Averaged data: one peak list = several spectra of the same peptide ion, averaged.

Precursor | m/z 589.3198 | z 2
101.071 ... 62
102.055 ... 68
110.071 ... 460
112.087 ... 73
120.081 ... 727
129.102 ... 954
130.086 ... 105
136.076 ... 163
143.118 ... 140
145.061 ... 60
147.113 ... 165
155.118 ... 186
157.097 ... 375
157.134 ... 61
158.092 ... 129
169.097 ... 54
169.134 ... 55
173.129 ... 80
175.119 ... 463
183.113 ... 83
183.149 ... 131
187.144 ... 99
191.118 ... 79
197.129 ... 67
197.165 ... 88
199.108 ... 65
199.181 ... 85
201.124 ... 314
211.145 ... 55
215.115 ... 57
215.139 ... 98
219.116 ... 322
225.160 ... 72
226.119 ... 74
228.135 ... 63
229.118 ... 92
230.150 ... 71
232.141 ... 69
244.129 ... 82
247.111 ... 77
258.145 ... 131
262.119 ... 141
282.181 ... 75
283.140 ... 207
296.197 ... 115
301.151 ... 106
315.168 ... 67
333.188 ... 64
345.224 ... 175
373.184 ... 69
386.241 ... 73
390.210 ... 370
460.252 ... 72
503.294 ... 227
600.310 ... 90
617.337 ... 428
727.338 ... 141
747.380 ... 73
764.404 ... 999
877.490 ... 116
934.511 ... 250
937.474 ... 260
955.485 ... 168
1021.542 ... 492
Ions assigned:
  175.119 y1 +R
  232.141 y2 +G
  333.188 y3 +T
  390.210 y4 +G
  503.294 y5 +L
  617.337 y6 +N
  764.404 y7 +F
  877.490 y8 +I
  934.511 y9 +G
  1021.542 y10 +S
  157.097 b2 +GV
  244.129 b3 +S
  301.151 b4 +G
  158.092 y1-NH3
  215.115 y2-NH3
  373.184 y4-NH3
  600.310 y6-NH3
  747.380 y7-NH3
  226.119 b3-H2O
  283.140 b4-H2O
  129.102 a2
  145.061 int(SG)
  228.135 int(NL)
  258.145 int(SGI)
  262.119 int(FN)
  112.087 imm. R-NH3
  120.081 imm. F
Interpretation: GVSGIFNLGTGR, 0.99
Share of listed intensity explained: 60% | Order taken from the database: G1-V2

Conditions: organism=Escherichia coli. Precursor fragmentation: HCD.